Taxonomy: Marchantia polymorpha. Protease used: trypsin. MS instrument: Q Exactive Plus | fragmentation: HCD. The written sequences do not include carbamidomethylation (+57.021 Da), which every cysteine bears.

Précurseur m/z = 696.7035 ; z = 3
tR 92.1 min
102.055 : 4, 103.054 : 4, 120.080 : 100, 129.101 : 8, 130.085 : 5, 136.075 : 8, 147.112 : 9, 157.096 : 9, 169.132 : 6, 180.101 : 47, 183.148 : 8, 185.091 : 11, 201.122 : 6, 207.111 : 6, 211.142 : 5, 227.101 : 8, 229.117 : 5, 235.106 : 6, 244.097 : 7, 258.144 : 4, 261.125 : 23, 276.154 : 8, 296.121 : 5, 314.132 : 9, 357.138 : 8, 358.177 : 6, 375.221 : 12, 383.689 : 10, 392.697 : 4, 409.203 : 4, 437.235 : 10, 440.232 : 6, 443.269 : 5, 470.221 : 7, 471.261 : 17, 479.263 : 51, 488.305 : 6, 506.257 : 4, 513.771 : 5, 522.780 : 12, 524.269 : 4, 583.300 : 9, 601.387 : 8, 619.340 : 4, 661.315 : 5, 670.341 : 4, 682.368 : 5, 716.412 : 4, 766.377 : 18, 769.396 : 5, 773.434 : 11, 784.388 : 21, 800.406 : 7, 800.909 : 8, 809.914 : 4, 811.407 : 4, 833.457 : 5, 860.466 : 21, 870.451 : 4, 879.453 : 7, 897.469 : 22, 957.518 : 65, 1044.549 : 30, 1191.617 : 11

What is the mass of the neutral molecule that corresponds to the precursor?
(m/z − 1.00728) × 3 = 2087.089 Da.

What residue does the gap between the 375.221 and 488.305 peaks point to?
They sit 113.084 apart, and that matches leucine or isoleucine (L/I) (residue mass 113.084).

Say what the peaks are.
147.112 y1 +K, 276.154 y2 +E, 375.221 y3 +V, 488.305 y4 +I, 601.387 y5 +L, 716.412 y6 +D, 773.434 y7 +G, 860.466 y8 +S, 957.518 y9 +P, 479.263 y9++, 522.780 y10++ +S, 1191.617 y11 +F, 261.125 b2 +LM(ox), 358.177 b3 +P, 471.261 b4 +L, 784.388 b7 +PES, 897.469 b8 +L, 129.101 y1-H2O, 130.085 y1-NH3, 258.144 y2-H2O, 513.771 y10-H2O++, 800.406 y15-H2O++, 800.909 y15-NH3++, 766.377 b7-H2O, 879.453 b8-H2O, 443.269 a4, 1044.549 precursor++, 157.096 internal SP-CO, 183.148 internal PL-CO, 185.091 internal SP, 201.122 internal SL, 207.111 internal FS-CO, 211.142 internal PL, 227.101 internal PE, 229.117 internal DL, 235.106 internal FS, 296.121 internal PES-H2O, 314.132 internal PES, 357.138 internal PSGD, 437.235 internal PLPE, 470.221 internal PSGDL, 524.269 internal PLPES, 661.315 internal PESLFS, 102.055 imm. E, 120.080 imm. F

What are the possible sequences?
1. LM(ox)PLPESLFSPSGDLIVEK: secure

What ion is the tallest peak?
Peak at m/z 120.080, assigned imm. F: the immonium ion of phenylalanine.